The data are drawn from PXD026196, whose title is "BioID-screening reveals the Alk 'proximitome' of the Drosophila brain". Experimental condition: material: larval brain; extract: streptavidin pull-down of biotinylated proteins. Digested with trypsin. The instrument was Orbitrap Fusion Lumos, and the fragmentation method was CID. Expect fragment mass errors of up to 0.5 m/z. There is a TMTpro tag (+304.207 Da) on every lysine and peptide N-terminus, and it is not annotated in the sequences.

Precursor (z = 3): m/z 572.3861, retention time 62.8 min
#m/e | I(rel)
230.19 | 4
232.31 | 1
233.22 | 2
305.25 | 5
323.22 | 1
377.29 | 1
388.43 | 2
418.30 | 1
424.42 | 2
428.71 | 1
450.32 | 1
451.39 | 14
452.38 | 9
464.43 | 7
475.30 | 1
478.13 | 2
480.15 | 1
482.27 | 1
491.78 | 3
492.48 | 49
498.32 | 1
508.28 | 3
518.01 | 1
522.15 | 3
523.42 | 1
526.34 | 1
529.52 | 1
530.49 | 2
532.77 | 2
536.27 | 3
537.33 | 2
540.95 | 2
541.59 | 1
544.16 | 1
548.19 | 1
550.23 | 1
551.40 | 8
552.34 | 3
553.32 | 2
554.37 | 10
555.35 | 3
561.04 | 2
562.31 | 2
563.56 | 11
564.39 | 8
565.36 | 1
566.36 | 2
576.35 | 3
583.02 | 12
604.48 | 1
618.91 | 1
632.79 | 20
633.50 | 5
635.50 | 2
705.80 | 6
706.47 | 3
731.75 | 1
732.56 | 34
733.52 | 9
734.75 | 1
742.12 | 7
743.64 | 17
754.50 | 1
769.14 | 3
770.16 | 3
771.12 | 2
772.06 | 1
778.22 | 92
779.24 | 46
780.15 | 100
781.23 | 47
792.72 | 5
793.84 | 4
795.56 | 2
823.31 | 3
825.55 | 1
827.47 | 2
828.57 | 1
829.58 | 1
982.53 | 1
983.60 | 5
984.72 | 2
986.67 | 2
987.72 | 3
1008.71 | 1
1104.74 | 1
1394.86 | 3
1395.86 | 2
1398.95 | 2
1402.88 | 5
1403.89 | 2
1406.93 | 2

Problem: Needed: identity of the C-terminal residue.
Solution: That is lysine (K).

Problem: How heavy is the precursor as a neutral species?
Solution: From (m/z − 1.00728) × 3 we get 1714.136 Da.

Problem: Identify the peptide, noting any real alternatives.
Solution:
  FVKPALK: confident

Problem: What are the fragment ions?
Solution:
m/z 451.39: y1
m/z 492.48: b3^2
m/z 540.95: b4^2
m/z 551.40: b2
m/z 552.34: b2 iso1
m/z 576.35: b5^2
m/z 583.02: y5^2
m/z 632.79: y6^2 or b6^2
m/z 732.56: y4
m/z 733.52: y4 iso1
m/z 983.60: b3
m/z 984.72: b3 iso1

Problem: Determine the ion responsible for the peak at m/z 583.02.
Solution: m/z: 583.02 | Ion: y5^2 | Description: the last 5 residues (KPALK), charge 2+

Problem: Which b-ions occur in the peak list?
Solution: b2, b3, b4 and b5.